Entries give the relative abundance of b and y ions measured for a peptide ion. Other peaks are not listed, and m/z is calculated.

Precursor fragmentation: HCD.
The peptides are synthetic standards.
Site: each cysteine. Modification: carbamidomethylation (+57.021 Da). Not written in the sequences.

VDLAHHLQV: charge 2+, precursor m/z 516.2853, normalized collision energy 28
Mz 118.086 Int 73 [y1]
Mz 215.103 Int 370 [b2]
Mz 246.145 Int 211 [y2]
Mz 328.187 Int 230 [b3]
Mz 352.696 Int 42 [y6 2+]
Mz 359.229 Int 39 [y3]
Mz 393.716 Int 95 [b7 2+]
Mz 399.224 Int 132 [b4]
Mz 409.238 Int 402 [y7 2+]
Mz 457.746 Int 999 [b8 2+]
Mz 466.751 Int 560 [y8 2+]
Mz 496.288 Int 234 [y4]
Mz 536.283 Int 91 [b5]
Mz 633.347 Int 324 [y5]
Mz 673.342 Int 369 [b6]
Mz 704.384 Int 434 [y6]
Mz 786.426 Int 584 [b7]
Mz 817.468 Int 387 [y7]
Mz 914.484 Int 100 [b8]
Mz 932.495 Int 435 [y8]

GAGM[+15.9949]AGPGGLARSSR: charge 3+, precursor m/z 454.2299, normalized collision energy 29
Mz 129.066 Int 45 [b2]
Mz 175.119 Int 16 [y1]
Mz 186.087 Int 74 [b3]
Mz 288.664 Int 2 [y5 2+]
Mz 333.123 Int 48 [b4]
Mz 345.206 Int 2 [y6 2+]
Mz 349.183 Int 3 [y3]
Mz 373.717 Int 15 [y7 2+]
Mz 402.228 Int 21 [y8 2+]
Mz 404.160 Int 16 [b5]
Mz 450.754 Int 332 [y9 2+]
Mz 461.181 Int 3 [b6]
Mz 479.265 Int 719 [y10 2+]
Mz 514.783 Int 999 [y11 2+]
Mz 576.321 Int 8 [y5]
Mz 588.301 Int 66 [y12 2+]
Mz 616.812 Int 178 [y13 2+]

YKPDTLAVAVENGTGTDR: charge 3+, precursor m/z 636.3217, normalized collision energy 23
Mz 175.119 Int 55 [y1]
Mz 275.135 Int 27 [y5 2+]
Mz 290.146 Int 53 [y2]
Mz 292.166 Int 322 [b2]
Mz 359.692 Int 25 [b6 2+]
Mz 360.667 Int 71 [y7 2+]
Mz 391.194 Int 68 [y3]
Mz 395.211 Int 167 [b7 2+]
Mz 425.188 Int 128 [y8 2+]
Mz 444.745 Int 374 [b8 2+]
Mz 448.215 Int 396 [y4]
Mz 474.723 Int 178 [y9 2+]
Mz 480.263 Int 577 [b9 2+]
Mz 504.245 Int 17 [b4]
Mz 510.241 Int 95 [y10 2+]
Mz 529.798 Int 180 [b10 2+]
Mz 549.263 Int 263 [y5]
Mz 559.775 Int 56 [y11 2+]
Mz 594.319 Int 168 [b11 2+]
Mz 605.293 Int 19 [b5]
Mz 606.284 Int 666 [y6]
Mz 651.340 Int 106 [b12 2+]
Mz 651.836 Int 59 [y13 2+]
Mz 679.851 Int 60 [b13 2+]
Mz 718.377 Int 79 [b6]
Mz 720.327 Int 913 [y7]
Mz 730.375 Int 23 [b14 2+]
Mz 758.886 Int 9 [b15 2+]
Mz 789.414 Int 470 [b7]
Mz 808.400 Int 118 [y16 2+]
Mz 809.410 Int 42 [b16 2+]
Mz 849.370 Int 999 [y8]
Mz 888.483 Int 463 [b8]
Mz 948.438 Int 396 [y9]
Mz 959.520 Int 765 [b9]
Mz 1019.475 Int 257 [y10]
Mz 1058.588 Int 205 [b10]
Mz 1118.544 Int 42 [y11]
Mz 1187.631 Int 87 [b11]
Mz 1189.581 Int 23 [y12]
Mz 1301.674 Int 6 [b12]

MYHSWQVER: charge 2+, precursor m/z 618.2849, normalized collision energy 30
Mz 175.119 Int 137 [y1]
Mz 295.111 Int 18 [b2]
Mz 304.162 Int 46 [y2]
Mz 403.230 Int 58 [y3]
Mz 432.170 Int 320 [b3]
Mz 471.233 Int 999 [y7 2+]
Mz 519.202 Int 54 [b4]
Mz 531.289 Int 98 [y4]
Mz 552.765 Int 155 [y8 2+]
Mz 717.368 Int 321 [y5]
Mz 804.400 Int 971 [y6]
Mz 833.340 Int 33 [b6]
Mz 941.459 Int 374 [y7]
Mz 1104.522 Int 78 [y8]

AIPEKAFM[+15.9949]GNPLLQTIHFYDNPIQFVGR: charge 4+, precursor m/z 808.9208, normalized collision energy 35
Mz 175.119 Int 105 [y1]
Mz 185.128 Int 378 [b2]
Mz 232.140 Int 170 [y2]
Mz 239.642 Int 8 [y4 2+]
Mz 282.181 Int 7 [b3]
Mz 303.672 Int 13 [y5 2+]
Mz 331.209 Int 130 [y3]
Mz 408.740 Int 118 [y7 2+]
Mz 478.277 Int 388 [y4]
Mz 481.244 Int 20 [b9 2+]
Mz 606.336 Int 999 [y5]
Mz 610.356 Int 12 [b6]
Mz 719.420 Int 93 [y6]
Mz 720.053 Int 9 [y18 3+]
Mz 746.870 Int 126 [y12 2+]
Mz 757.424 Int 9 [b7]
Mz 816.473 Int 198 [y7]
Mz 853.936 Int 33 [y14 2+]
Mz 917.965 Int 31 [y15 2+]
Mz 930.516 Int 181 [y8]
Mz 941.486 Int 28 [y24 3+]
Mz 961.481 Int 8 [b9]
Mz 974.507 Int 110 [y16 2+]
Mz 984.501 Int 24 [y25 3+]
Mz 1016.852 Int 126 [y26 3+]
Mz 1031.049 Int 20 [y17 2+]
Mz 1045.542 Int 92 [y9]
Mz 1075.524 Int 27 [b10]
Mz 1079.576 Int 141 [y18 2+]
Mz 1136.597 Int 15 [y19 2+]
Mz 1165.108 Int 36 [y20 2+]
Mz 1208.606 Int 183 [y10]
Mz 1209.102 Int 43 [b21 2+]
Mz 1238.626 Int 15 [y21 2+]
Mz 1312.160 Int 23 [y22 2+]
Mz 1347.678 Int 27 [y23 2+]
Mz 1355.674 Int 169 [y11]
Mz 1492.733 Int 138 [y12]
Mz 1605.817 Int 27 [y13]
Mz 1706.865 Int 18 [y14]
Mz 1834.923 Int 10 [y15]